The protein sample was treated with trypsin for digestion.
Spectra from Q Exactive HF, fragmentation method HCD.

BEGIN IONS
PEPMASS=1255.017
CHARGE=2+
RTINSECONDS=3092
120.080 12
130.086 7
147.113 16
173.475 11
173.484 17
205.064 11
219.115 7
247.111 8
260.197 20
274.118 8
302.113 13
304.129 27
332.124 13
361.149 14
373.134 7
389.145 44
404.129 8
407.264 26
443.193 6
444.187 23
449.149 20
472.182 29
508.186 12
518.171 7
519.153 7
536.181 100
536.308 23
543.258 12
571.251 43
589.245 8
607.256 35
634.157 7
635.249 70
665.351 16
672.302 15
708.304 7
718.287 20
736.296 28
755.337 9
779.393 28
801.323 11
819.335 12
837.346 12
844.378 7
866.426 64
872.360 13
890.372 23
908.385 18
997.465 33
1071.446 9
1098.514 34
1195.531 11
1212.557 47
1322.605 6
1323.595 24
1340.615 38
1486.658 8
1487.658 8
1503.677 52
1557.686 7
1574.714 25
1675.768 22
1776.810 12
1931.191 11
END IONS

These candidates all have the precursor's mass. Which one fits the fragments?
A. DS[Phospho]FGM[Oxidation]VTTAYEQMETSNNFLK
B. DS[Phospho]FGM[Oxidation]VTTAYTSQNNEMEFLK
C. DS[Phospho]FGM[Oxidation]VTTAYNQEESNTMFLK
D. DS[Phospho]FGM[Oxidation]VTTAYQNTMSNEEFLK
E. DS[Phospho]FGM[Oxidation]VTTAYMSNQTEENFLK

D, peptide DS[Phospho]FGM[Oxidation]VTTAYQNTMSNEEFLK.

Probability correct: 0.99
Identified fragments: immonium F 120.080; y1-NH3+ 130.086; y1+ 147.113; GM[Oxidation] internal 205.064; M[Oxidation]V-CO internal 219.115; M[Oxidation]V internal 247.111; y2+ 260.197; b3-H3PO4+ 332.124; NEE internal 373.134; b4-H3PO4+ 389.145; y3+ 407.264; b5-H3PO4+ 536.181; y4+ 536.308; b5+ 634.157; b6-H3PO4+ 635.249; y5+ 665.351; b7-H3PO4+ 736.296; y6+ 779.393; b8-H3PO4+ 837.346; y7+ 866.426; b9-H3PO4+ 908.385; y8+ 997.465; b10-H3PO4+ 1071.446; y9+ 1098.514; y10-NH3+ 1195.531; y10+ 1212.557; y11-H2O+ 1322.605; y11-NH3+ 1323.595; y11+ 1340.615; y12-NH3+ 1486.658; y12-NH3+ M+1 1487.658; y12+ 1503.677; y13-NH3+ 1557.686; y13+ 1574.714; y14+ 1675.768; y15+ 1776.810